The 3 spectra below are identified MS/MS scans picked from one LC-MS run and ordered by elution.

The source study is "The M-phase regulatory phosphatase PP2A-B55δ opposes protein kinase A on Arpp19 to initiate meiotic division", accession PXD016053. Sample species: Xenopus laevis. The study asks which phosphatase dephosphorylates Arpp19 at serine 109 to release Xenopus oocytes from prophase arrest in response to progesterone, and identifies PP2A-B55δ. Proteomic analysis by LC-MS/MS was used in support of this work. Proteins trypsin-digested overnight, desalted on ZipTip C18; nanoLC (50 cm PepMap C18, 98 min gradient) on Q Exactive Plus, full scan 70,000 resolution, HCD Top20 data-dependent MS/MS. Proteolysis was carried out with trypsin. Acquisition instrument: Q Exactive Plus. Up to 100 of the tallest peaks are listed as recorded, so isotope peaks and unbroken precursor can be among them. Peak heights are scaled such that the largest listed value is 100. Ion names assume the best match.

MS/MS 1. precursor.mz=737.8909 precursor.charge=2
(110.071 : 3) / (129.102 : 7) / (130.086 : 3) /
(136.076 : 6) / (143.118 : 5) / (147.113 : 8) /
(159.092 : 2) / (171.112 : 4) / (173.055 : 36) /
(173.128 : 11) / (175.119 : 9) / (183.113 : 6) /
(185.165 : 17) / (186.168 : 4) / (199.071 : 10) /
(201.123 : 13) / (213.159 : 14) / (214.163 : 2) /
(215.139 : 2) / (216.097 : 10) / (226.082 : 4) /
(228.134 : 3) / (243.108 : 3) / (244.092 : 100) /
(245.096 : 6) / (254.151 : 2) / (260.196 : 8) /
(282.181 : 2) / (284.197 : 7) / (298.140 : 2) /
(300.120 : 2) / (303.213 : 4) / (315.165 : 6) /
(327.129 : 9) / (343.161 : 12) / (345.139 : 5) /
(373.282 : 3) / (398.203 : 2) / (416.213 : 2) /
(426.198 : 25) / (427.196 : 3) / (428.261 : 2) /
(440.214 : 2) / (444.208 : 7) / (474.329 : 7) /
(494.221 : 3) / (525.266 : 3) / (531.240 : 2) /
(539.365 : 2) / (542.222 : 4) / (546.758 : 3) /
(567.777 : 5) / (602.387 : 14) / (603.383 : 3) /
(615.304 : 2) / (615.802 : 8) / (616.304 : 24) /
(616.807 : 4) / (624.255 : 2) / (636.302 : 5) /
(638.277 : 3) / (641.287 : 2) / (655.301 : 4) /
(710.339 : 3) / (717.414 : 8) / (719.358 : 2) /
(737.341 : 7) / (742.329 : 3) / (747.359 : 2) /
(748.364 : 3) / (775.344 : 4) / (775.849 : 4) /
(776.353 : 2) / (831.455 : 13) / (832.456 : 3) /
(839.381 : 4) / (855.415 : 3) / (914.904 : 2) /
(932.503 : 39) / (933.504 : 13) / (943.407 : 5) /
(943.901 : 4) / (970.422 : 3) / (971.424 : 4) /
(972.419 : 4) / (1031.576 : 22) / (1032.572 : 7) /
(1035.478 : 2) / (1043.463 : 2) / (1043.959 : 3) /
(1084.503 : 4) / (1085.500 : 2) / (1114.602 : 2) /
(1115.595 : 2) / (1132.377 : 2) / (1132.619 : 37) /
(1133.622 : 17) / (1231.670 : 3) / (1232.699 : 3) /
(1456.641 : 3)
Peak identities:
ion	m/z
y1 +K	147.113
y2 +L	260.196
y3 +I	373.282
y4 +T	474.329
y6 +GA	602.387
y7 +D	717.414
y8 +N	831.455
y9 +T	932.503
y10 +V	1031.576
y11 +T	1132.619
b2 +DG	173.055
b3 +A	244.092
b4 +V	343.161
b5 +T	444.208
y1-H2O	129.102
y1-NH3	130.086
y11-H2O	1114.602
b3-H2O	226.082
b5-H2O	426.198
b6-H2O	525.266
a3	216.097
a4	315.165
a5	416.213
internal AV-CO	143.118
internal AV	171.112
internal VT-CO	173.128
internal VT-H2O	183.113
internal VT	201.123
internal TI	215.139
internal GAV	228.134
internal DGAT	345.139
b3 13C	245.096
y8 13C	832.456
y9 13C	933.504
y10 13C	1032.572
y11 13C	1133.622
Match: DGAVTVTNDGATILK
Reliability: 99%
Elemental formula: C62H107N17O24
Theoretical neutral mass: 1473.7675 Da
From protein: T-complex protein 1 subunit beta (cct2.S, Q8AVB7)
Neutral mass: 1473.767 Da

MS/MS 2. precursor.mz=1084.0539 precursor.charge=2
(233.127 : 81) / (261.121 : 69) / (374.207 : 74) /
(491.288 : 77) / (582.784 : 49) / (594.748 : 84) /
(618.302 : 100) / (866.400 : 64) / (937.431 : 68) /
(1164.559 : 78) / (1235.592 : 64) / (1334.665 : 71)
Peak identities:
ion	m/z
y4	491.288
b9	866.400
b10 +A	937.431
b13 +AGV	1164.559
b13^2+	582.784
b14 +A	1235.592
b14^2+	618.302
b15 +V	1334.665
internal PY-CO	233.127
internal PY	261.121
internal PYL	374.207
Match: AIEHSDGGVAAGVAVLDNPYLV
Reliability: 90%
Elemental formula: C96H151N25O32
Theoretical neutral mass: 2166.0957 Da
Neutral mass: 2166.093 Da

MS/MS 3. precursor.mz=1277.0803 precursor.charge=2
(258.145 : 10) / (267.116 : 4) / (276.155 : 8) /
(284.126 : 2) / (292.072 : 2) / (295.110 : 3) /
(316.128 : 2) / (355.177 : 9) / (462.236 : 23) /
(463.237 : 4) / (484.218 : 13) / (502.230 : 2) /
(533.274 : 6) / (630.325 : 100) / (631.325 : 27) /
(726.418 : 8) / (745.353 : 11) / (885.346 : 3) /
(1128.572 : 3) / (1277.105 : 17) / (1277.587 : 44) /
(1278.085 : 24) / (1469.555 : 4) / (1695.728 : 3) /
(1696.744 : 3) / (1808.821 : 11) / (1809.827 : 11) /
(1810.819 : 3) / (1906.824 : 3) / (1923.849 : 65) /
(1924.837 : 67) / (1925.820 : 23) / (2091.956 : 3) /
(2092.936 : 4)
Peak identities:
ion	m/z
y2 +EK	276.155
y3 +W	462.236
y4 +A	533.274
y5 +P	630.325
y6 +D	745.353
b2 +YM	295.110
b11	1469.555
b13 +LL	1695.728
b14 +L	1808.821
b15 +D	1923.849
b17 +PA	2091.956
y2-H2O	258.145
b15-NH3	1906.824
a2	267.116
internal DPA	284.126
internal WE	316.128
internal PAW	355.177
internal PAWE	484.218
y3 13C	463.237
y5 13C	631.325
b13 13C	1696.744
b14 13C	1809.827
b14 13C2	1810.819
b15 13C	1924.837
Match: YMEQEDTWDRDLLLDPAWEK
Reliability: 90%
Elemental formula: C114H165N27O38S
Theoretical neutral mass: 2552.1530 Da
Neutral mass: 2552.146 Da